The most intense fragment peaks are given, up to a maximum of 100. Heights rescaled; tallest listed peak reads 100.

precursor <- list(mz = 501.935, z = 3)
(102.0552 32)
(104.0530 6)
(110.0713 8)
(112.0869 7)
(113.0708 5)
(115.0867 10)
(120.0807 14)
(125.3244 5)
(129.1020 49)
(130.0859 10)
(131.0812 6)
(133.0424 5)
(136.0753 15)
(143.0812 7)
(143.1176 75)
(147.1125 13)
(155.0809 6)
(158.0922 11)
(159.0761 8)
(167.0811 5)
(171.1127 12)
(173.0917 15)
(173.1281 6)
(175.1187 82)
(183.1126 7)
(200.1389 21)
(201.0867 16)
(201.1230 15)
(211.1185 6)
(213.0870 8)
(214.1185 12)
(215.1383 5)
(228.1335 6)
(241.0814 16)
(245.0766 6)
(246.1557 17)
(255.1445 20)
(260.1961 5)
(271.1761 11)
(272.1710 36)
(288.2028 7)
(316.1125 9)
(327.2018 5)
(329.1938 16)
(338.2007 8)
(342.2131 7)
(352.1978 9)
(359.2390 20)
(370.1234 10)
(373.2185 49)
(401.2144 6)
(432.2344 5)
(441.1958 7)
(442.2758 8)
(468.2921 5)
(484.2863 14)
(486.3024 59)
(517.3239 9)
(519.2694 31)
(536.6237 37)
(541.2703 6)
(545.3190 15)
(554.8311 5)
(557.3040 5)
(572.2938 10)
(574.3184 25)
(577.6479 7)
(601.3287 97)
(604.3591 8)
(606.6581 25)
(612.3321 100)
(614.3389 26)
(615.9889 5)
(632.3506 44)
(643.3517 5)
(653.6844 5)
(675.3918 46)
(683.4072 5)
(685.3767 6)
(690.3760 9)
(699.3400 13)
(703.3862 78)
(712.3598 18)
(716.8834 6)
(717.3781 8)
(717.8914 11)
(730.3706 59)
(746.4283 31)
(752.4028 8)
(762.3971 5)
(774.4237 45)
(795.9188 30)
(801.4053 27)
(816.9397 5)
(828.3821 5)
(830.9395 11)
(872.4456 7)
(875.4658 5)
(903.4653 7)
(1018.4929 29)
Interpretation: ARFGLSAAEDITPR (confidence 0.99)
Modified residues: none
Theoretical neutral mass: 1502.7841 Da
Share of listed intensity explained: 61%
Backbone bonds with an ion: 11 of 13
Measured neutral mass: 1502.783 Da
Peak identities: 601.3287 (y_5), 175.1187 (y_1), 703.3862 (b_7), 143.1176 (int GL-CO), 486.3024 (y_4), 730.3706 (y_6), 373.2185 (y_3), 675.3918 (a_7), 774.4237 (b_8), 632.3506 (b_6), 272.1710 (y_2), 102.0552 (imm(E)), 746.4283 (a_8), 1018.4929 (b_10), 801.4053 (y_7), 614.3389 (b_6-H2O), 255.1445 (y_2-NH3), 712.3598 (y_6-H2O), 201.0867 (int AE), 545.3190 (b_5), 173.0917 (int AE-CO), 201.1230 (int LS), 120.0807 (imm(F)), 171.1127 (int GL), 158.0922 (y_1-NH3), 115.0867 (int AA-CO), 517.3239 (a_5), 316.1125 (int AED), 352.1978 (b_7++), 159.0761 (int SA), 604.3591 (a_6), 752.4028 (precursor++), 112.0869 (imm(R-NH3)), 143.0812 (int AA), 903.4653 (b_9), 183.1126 (int LS-H2O), 872.4456 (y_8), 173.1281 (int LS-CO), 245.0766 (int ED), 131.0812 (int SA-CO), 685.3767 (b_7-H2O), 211.1185 (b_2-NH3), 716.8834 (y_13++), 432.2344 (b_4), 875.4658 (a_9), 215.1383 (int IT), 468.2921 (y_4-H2O)

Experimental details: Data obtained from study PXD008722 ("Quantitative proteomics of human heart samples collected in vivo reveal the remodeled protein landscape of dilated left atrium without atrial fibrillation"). The sample was prepared from Homo sapiens. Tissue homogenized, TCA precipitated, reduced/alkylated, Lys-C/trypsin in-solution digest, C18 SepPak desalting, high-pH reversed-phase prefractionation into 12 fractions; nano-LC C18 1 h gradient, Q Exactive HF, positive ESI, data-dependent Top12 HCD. Cleaved with trypsin. Note that fragmentation was by HCD.